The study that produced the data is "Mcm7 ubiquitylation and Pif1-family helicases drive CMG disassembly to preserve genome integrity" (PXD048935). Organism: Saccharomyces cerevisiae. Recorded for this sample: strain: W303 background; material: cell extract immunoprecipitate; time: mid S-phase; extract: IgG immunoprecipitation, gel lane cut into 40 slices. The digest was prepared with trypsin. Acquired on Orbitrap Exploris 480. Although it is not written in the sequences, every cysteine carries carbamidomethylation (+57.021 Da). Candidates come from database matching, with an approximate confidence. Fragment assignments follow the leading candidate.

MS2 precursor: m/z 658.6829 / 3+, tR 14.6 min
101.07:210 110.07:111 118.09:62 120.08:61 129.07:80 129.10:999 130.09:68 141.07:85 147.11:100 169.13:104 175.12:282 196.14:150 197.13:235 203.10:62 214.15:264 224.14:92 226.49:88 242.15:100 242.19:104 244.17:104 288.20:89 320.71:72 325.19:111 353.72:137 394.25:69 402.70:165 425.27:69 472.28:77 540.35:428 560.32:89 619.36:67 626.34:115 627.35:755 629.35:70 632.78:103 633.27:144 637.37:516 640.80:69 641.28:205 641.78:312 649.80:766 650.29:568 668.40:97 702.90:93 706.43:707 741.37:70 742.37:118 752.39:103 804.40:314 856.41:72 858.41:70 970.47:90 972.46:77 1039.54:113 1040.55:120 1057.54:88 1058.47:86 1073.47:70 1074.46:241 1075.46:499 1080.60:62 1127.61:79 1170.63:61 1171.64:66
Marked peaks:
- y1, 147.11
- y5, 540.35
- y7, 804.40
- y7^2, 402.70
- b2, 242.19
- b4, 472.28
- b6, 668.40
- b11, 1170.63
- y1-H2O, 129.10
- y1-NH3, 130.09
- y7-H3PO4, 706.43
- y7-H3PO4^2, 353.72
- y11-H3PO4, 1080.60
- y14-H3PO4^2, 702.90
- y16-NH3^2, 858.41
- b10-H2O, 1039.54
- internal PVQ, 325.19
- internal PPAK, 394.25
- Imm-Q, 101.07
- b11 13C, 1171.64
ID: IKTEPVQSSSLPS(ph)PPAKK
P(correct): 0.90
Next best: none found
Calculated monoisotopic mass: 1973.0235 Da
Error: +1.7 ppm
Matched intensity: 35%
Cleavages seen: 6 of 17
Protein: DNA topoisomerase 1 (TOP1, P04786)
Species: Saccharomyces cerevisiae
Order not shown by the fragments: I1-K2, T3-E4, P5-V6, Q7-L11, P12-S13, P14-K17